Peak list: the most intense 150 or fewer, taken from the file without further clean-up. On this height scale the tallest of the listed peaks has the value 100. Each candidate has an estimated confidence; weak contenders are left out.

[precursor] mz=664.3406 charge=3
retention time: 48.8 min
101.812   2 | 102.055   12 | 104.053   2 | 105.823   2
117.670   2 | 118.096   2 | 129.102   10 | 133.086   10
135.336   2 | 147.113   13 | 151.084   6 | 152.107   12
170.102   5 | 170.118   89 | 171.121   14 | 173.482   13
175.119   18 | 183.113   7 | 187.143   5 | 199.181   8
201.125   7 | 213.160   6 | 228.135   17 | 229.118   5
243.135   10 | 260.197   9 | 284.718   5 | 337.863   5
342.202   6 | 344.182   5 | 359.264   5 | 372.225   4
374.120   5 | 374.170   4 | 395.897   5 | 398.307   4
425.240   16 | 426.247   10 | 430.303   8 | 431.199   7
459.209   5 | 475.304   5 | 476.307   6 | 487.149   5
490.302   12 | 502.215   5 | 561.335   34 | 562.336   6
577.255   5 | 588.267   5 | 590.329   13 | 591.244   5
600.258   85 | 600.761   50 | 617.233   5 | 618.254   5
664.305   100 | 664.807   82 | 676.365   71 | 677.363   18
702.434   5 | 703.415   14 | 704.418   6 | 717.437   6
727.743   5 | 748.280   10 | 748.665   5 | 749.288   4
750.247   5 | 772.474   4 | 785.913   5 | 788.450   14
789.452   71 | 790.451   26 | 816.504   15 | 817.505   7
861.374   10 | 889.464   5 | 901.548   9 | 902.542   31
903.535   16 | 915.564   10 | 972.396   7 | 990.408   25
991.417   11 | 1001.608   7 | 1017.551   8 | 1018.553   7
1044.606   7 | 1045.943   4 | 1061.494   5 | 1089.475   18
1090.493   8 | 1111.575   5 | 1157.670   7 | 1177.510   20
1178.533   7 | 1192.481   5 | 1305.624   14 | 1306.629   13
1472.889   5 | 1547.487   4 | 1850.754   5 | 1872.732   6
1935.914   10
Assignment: DKEEDMLEVLLDATK[+86.0368]R
Est. probability: 0.90
Formula: C84H143N21O32S | Theoretical neutral mass: 1989.9929 Da | Error: +3.6 ppm | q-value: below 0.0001 | Protein's organism: Mus musculus
Peak annotations:
175.119: y1
490.302: y3
561.335: y4
676.365: y5
789.452: y6
902.542: y7
1001.608: y8
502.215: b4
617.233: b5
748.280: b6
861.374: b7
990.408: b8
1089.475: b9
372.225: y2-17
972.396: b8-18
342.202: internal-LEV
374.120: internal-EED
102.055: imm. E
104.053: imm. M
562.336: y4+i
677.363: y5+i
749.288: b6+i
790.451: y6+i
991.417: b8+i

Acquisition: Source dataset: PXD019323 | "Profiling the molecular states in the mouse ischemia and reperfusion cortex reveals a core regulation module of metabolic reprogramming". The biological source of the sample is Mus musculus. Enzyme: trypsin. Mass spectrometer: Q Exactive Plus. Fragmentation method: HCD.